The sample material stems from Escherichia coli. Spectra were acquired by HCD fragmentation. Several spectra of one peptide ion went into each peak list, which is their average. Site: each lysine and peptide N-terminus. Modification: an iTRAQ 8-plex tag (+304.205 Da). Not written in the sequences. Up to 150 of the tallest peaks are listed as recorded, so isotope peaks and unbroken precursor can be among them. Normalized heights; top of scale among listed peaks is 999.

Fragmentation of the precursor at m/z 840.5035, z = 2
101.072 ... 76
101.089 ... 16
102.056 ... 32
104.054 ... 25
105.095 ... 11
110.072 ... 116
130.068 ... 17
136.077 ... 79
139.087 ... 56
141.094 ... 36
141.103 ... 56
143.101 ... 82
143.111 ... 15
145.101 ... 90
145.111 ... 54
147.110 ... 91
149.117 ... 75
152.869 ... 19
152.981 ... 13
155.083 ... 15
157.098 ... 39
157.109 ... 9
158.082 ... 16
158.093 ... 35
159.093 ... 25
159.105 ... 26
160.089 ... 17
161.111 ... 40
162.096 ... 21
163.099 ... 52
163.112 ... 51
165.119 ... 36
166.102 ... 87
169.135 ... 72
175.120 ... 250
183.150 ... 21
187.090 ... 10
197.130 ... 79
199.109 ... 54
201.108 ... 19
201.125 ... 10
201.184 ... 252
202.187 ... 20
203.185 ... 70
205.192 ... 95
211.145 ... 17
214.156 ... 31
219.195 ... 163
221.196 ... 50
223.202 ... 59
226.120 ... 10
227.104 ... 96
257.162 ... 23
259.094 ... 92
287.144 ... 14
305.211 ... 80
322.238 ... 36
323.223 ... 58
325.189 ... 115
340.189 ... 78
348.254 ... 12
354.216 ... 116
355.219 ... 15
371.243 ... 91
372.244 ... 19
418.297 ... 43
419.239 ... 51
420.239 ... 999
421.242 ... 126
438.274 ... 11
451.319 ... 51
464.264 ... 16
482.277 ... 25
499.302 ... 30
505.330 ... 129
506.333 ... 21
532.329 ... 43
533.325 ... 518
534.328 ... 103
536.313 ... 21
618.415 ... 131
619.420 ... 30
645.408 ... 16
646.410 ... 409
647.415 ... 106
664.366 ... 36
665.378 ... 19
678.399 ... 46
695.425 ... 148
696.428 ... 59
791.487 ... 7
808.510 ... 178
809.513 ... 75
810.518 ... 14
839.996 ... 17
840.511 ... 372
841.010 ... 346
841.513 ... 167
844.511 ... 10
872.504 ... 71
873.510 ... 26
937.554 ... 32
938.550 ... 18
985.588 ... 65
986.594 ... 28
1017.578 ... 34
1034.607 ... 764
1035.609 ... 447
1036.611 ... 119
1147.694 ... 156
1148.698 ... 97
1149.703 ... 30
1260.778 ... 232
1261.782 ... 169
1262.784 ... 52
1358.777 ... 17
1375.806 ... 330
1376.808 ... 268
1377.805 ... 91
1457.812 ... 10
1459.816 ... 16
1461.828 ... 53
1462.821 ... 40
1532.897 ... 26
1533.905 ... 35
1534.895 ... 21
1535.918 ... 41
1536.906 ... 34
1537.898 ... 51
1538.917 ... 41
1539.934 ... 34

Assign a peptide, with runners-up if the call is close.
DLLPELPVQPVR - 0.99

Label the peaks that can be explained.
101.072 is imm Q; 102.056 is imm E; 157.109 is y(1)-H2O; 158.093 is y(1)-NH3; 169.135 is PV-CO internal; 175.120 is y(1); 183.150 is LP-CO internal; 197.130 is PV internal; 199.109 is PE-CO internal; 211.145 is LP internal; 226.120 is QP internal; 227.104 is PE internal; 257.162 is y(2)-NH3; 305.211 is whole tag; 325.189 is PVQ internal; 340.189 is LPE internal; 354.216 is y(3)-NH3; 355.219 is y(3)-NH3 isotope; 371.243 is y(3); 372.244 is y(3) isotope; 420.239 is b(1); 421.242 is b(1) isotope; 438.274 is LPVQ internal; 482.277 is y(4)-NH3; 499.302 is y(4); 505.330 is a(2); 506.333 is a(2) isotope; 533.325 is b(2); 534.328 is b(2) isotope; 536.313 is PELPV internal; 618.415 is a(3); 619.420 is a(3) isotope; 646.410 is b(3); 647.415 is b(3) isotope; 664.366 is PELPVQ internal; 665.378 is PELPVQ internal isotope; 678.399 is y(6)-NH3; 695.425 is y(6); 696.428 is y(6) isotope; 791.487 is y(7)-NH3; 808.510 is y(7); 809.513 is y(7) isotope; 810.518 is y(7) 2nd isotope; 840.511 is parent++; 841.010 is parent++ isotope; 841.513 is parent++ 2nd isotope; 844.511 is a(5); 872.504 is b(5); 873.510 is b(5) isotope; 937.554 is y(8); 938.550 is y(8) isotope; 985.588 is b(6); 986.594 is b(6) isotope; 1017.578 is y(9)-NH3; 1034.607 is y(9); 1035.609 is y(9) isotope; 1036.611 is y(9) 2nd isotope; 1147.694 is y(10); 1148.698 is y(10) isotope; 1149.703 is y(10) 2nd isotope; 1260.778 is y(11); 1261.782 is y(11) isotope; 1262.784 is y(11) 2nd isotope

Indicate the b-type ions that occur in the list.
b1, b2, b3, b5 and b6.

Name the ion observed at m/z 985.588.
m/z 985.588 represents b(6), namely the first 6 residues (DLLPEL), charge 1+.

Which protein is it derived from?
N-methyl-L-tryptophan oxidase (solA, P40874), residues 206 to 217.

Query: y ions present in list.
y1, y3, y4, y6, y7, y8, y9, y10 and y11.